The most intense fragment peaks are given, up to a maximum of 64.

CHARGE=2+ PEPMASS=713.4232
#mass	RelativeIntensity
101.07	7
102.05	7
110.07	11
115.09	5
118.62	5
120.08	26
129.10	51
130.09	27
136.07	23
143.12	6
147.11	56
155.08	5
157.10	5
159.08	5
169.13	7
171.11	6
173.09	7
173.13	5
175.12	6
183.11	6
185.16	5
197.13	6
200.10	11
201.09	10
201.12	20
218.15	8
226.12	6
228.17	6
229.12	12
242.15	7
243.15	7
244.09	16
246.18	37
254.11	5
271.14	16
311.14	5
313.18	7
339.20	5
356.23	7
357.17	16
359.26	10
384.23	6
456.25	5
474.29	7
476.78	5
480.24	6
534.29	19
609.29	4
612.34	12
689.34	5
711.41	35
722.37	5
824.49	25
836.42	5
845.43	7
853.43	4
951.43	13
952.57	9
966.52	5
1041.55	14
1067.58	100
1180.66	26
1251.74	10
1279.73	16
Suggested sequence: GVAREVVLQDIVK 99%
PTMs: none
Elemental formula: C63H112N18O19
Share of listed intensity explained: 65%
Backbone bonds with an ion: 8 of 12
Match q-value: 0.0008
Measured neutral mass: 1424.832 Da
What each peak is:
m/z 147.11: y(1)
m/z 246.18: y(2)
m/z 359.26: y(3)
m/z 474.29: y(4)
m/z 157.10: b(2)
m/z 612.34: b(6)
m/z 711.41: b(7)
m/z 824.49: b(8)
m/z 476.78: b(9)²⁺
m/z 1067.58: b(10)
m/z 534.29: b(10)²⁺
m/z 1180.66: b(11)
m/z 1279.73: b(12)
m/z 130.09: y(1)-NH3
m/z 228.17: y(2)-H2O
m/z 1251.74: y(11)-H2O
m/z 129.10: a(2)
m/z 143.12: internal-VA-CO
m/z 171.11: internal-VA
m/z 201.12: internal-EV-CO
m/z 229.12: internal-EV
m/z 242.15: internal-LQ
m/z 244.09: internal-QD
m/z 357.17: internal-LQD
m/z 456.25: internal-VLQD
m/z 101.07: Q immonium
m/z 102.05: E immonium

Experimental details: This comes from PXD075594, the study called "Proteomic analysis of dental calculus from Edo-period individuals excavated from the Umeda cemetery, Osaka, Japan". Conditions of this sample: organism: Homo sapiens; material: dental calculus (archaeological). Proteolytic enzyme: trypsin. The measurements used Q Exactive Plus as the mass spectrometer and HCD for fragmentation.